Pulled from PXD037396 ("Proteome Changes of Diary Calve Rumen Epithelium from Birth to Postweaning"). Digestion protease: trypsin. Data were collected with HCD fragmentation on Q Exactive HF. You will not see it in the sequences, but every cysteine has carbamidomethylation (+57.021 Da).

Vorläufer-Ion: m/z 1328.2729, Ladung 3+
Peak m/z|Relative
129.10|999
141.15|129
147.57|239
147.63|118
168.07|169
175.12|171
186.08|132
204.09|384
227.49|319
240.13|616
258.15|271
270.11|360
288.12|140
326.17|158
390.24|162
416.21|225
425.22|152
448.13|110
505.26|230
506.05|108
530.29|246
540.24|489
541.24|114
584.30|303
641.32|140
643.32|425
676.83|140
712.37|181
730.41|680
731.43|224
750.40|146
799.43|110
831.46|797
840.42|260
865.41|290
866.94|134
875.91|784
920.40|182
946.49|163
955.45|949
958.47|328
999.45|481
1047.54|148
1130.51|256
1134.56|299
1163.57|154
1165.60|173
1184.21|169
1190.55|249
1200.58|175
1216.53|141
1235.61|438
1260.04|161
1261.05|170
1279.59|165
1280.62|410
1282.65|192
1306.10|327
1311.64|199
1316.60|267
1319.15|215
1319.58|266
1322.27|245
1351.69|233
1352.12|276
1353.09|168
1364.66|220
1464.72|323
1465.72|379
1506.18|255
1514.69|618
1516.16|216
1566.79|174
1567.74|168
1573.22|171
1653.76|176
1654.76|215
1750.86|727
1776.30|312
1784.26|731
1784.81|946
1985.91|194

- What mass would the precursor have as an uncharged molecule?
  First m/z − 1.00728, then × 3: 3981.797 Da.

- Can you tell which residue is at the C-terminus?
  K = lysine.

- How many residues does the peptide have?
  38 amino acid residues.

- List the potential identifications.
  ASEKPAGAQDPIDALSGDFDSCPSTTETSTDTPKDKDK
Certainty: 99%

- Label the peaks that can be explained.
  y1-H2O	129.10
internal EK-H2O	240.13
internal EK	258.15
b3-H2O	270.11
b3	288.12
internal DPI	326.17
y3	390.24
b4	416.21
internal PAGAQ	425.22
y4	505.26
internal PAGAQD	540.24
b6	584.30
b7	641.32
b8	712.37
y6	730.41
y7	831.46
b9	840.42
y16++	875.91
y8	946.49
b10	955.45
y18++	999.45
y9	1047.54
y20++	1130.51
y10	1134.56
b12	1165.60
y22++	1216.53
y11	1235.61
y23++	1260.04
b13	1280.62
y24++	1316.60
p-H2O+++	1322.27
y25++	1352.12
y12	1364.66
b15	1464.72
y13	1465.72
y28-NH3++	1506.18
y28++	1514.69
y15	1653.76
y15 13C	1654.76
y16	1750.86
b20	1985.91

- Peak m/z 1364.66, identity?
  It is y12 at m/z 1364.66: the last 12 residues (ETSTDTPKDKDK), charge 1+.